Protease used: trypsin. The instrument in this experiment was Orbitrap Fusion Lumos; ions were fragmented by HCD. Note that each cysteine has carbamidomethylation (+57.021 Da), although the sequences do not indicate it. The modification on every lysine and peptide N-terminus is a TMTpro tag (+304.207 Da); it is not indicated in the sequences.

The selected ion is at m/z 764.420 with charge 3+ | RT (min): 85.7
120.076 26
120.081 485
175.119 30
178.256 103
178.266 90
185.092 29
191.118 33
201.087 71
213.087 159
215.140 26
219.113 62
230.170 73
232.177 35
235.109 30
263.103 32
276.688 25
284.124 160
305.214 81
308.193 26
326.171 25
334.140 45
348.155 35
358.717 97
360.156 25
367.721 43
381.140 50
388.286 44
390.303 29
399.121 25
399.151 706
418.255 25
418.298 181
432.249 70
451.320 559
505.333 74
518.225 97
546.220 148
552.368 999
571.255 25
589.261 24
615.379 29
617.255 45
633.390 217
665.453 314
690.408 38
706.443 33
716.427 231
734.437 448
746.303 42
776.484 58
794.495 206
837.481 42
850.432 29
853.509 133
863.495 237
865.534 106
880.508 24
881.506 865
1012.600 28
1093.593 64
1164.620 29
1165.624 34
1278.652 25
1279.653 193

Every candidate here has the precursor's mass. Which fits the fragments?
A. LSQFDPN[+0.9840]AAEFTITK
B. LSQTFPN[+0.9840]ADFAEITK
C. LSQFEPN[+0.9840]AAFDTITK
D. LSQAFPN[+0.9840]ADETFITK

Candidate B.

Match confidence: 98%
Annotation: imm(F) at 120.081; internal PN[+0.9840]-CO at 185.092; internal FA-CO at 191.118; internal AE at 201.087; internal PN[+0.9840] at 213.087; internal IT at 215.140; internal FA at 219.113; internal DF-CO at 235.109; internal DF at 263.103; y2++ at 276.688; internal PN[+0.9840]A at 284.124; intact tag at 305.214; internal ADF at 334.140; internal FAE at 348.155; internal FPN[+0.9840] at 360.156; a1 at 390.303; internal PN[+0.9840]AD at 399.151; b1 at 418.298; y1 at 451.320; b2 at 505.333; internal PN[+0.9840]ADF at 546.220; y2 at 552.368; b3-H2O at 615.379; internal PN[+0.9840]ADFA at 617.255; b3 at 633.390; y3 at 665.453; a4 at 706.443; b4-H2O at 716.427; b4 at 734.437; y4-H2O at 776.484; y4 at 794.495; a5 at 853.509; b5-H2O at 863.495; y5 at 865.534; b5 at 881.506; y6 at 1012.600; b7 at 1093.593; b8 at 1164.620; b8 iso1 at 1165.624; b9 at 1279.653